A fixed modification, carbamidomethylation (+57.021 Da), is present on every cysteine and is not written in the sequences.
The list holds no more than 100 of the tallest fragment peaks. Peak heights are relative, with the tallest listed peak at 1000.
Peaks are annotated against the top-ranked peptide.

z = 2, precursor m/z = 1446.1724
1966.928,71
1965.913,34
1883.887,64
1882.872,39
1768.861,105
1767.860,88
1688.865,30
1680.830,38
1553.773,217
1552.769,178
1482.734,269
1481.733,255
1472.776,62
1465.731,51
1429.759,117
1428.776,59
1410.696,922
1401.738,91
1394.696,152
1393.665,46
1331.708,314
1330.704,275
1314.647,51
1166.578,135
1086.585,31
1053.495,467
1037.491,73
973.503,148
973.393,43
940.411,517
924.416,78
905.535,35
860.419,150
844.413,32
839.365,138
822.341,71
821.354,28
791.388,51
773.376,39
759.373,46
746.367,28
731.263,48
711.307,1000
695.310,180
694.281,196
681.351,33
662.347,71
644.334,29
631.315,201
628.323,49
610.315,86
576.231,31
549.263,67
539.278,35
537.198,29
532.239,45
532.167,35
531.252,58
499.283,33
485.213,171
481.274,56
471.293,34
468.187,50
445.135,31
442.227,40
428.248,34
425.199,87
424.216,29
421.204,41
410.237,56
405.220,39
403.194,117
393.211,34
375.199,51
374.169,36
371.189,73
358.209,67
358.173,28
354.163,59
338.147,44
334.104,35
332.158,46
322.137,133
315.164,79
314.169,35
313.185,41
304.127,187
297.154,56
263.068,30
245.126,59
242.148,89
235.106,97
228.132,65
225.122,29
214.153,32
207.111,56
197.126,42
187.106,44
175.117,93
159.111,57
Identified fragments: 175.12 y1 +R, 338.15 y2 +M(diox), 485.21 y3 +F, 711.31 y5 +PE, 839.37 y6 +Q, 940.41 y7 +T, 1053.50 y8 +I, 1166.58 y9 +I, 1410.70 y11 +PF, 1481.73 y12 +A, 1552.77 y13 +A, 1680.83 y14 +Q, 1767.86 y15 +S, 1882.87 y16 +D, 235.11 b2 +AY, 322.14 b3 +S, 421.20 b4 +V, 549.26 b5 +Q, 662.35 b6 +L, 791.39 b7 +E, 468.19 y3-17, 694.28 y5-17, 821.35 y6-18, 822.34 y6-17, 1393.67 y11-17, 1965.91 y17-64, 304.13 b3-18, 403.19 b4-18, 531.25 b5-18, 532.24 b5-17, 644.33 b6-18, 773.38 b7-18, 844.41 b8-18, 207.11 a2, 393.21 a4, 159.11 SV-28 internal, 187.11 SV internal, 214.15 QL-28 internal, 228.13 VQ internal, 242.15 QL internal, 245.13 PF internal, 263.07 M(ox)D internal, 297.15 SVQ-18 internal, 314.17 LEA internal, 315.16 SVQ internal, 334.10 AM(ox)D internal, 358.21 PFI internal, 371.19 QLE internal, 374.17 PEF internal, 428.25 SVQL internal, 442.23 QLEA internal, 471.29 PFII internal, 537.20 PEFM(diox) internal, 1482.73 y12 13C, 1553.77 y13 13C, 1768.86 y15 13C, 1883.89 y16 13C, 1966.93 y17-64 13C
Sequence: AYSVQLEAM(ox)DSQAAPFIITQPEFM(diox)R
Est. probability: 90%
Modifications: oxidation on M9 and dioxidation on M24
Chemical formula: C127H195N31O42S2
Precursor mass error: -7.4 ppm
Matched intensity: 69%
Observed mass: 2890.330 Da
Residues the ladder does not order: A1-Y2, A8-M9, P15-F16, P21-E22

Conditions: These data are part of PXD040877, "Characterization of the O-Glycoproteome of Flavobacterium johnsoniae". Species of origin: Flavobacterium johnsoniae UW101. The sample: strain: UW101; material: soluble fraction; extract: SDS-PAGE gel bands, trypsin digest. Digestion: trypsin. MS used: Orbitrap Fusion Lumos.